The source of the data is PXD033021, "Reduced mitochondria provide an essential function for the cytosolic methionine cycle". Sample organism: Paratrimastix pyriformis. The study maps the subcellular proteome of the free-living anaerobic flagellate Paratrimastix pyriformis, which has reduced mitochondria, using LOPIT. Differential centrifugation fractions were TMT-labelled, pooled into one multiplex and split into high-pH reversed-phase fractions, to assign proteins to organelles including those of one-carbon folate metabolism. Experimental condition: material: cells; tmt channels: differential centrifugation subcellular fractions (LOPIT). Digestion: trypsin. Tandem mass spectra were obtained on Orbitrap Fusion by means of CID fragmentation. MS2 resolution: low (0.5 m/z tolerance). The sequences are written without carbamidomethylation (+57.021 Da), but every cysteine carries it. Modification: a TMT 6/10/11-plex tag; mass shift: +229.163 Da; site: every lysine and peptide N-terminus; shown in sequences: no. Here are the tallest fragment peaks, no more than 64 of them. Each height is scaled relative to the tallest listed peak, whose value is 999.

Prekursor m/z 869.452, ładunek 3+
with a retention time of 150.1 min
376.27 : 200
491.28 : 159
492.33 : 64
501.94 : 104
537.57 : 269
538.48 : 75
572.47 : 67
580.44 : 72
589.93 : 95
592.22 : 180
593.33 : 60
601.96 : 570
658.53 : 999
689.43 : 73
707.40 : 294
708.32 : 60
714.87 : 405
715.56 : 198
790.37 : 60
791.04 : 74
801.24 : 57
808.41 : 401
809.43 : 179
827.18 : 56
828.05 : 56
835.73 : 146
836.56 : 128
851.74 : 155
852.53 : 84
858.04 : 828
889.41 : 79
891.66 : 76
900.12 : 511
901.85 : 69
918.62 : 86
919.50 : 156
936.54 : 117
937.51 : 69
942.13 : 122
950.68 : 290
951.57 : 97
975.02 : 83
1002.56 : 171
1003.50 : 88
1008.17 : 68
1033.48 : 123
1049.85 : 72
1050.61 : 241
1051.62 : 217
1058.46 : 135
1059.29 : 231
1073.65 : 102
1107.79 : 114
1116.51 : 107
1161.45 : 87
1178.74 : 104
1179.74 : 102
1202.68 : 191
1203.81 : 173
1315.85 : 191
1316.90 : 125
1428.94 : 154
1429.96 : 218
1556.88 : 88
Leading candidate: YGEFYLAELIQNQTDTDK, 99%
Theoretical neutral mass: 2605.3317 Da; Matched intensity: 66%; Backbone bonds with an ion: 14 of 17; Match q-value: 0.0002; Protein: Cilia- and flagella-associated protein 61 (PAPYR_197, A0ABQ8UVQ4); Organism: Paratrimastix pyriformis
Assignments:
- y1+, 376.27
- y2+, 491.28
- y2+ isotope, 492.33
- b6++, 501.94
- y8++, 589.93
- y3+, 592.22
- y3+ isotope, 593.33
- b8++, 601.96
- b9++, 658.53
- y4-H2O+, 689.43
- y4+, 707.40
- b10++, 714.87
- y5-H2O+, 790.37
- y5+, 808.41
- y5+ isotope, 809.43
- b12-H2O++, 827.18
- b5+, 889.41
- b13++, 900.12
- y6-NH3+, 919.50
- y6+, 936.54
- y6+ isotope, 937.51
- b14++, 950.68
- b6+, 1002.56
- b6+ isotope, 1003.50
- b15++, 1008.17
- y7-NH3+, 1033.48
- y7+, 1050.61
- b16++, 1058.46
- b7+, 1073.65
- y17++, 1107.79
- b17++, 1116.51
- y8+, 1178.74
- b8+, 1202.68
- b8+ isotope, 1203.81
- b9+, 1315.85
- b9+ isotope, 1316.90
- b10+, 1428.94
- b11+, 1556.88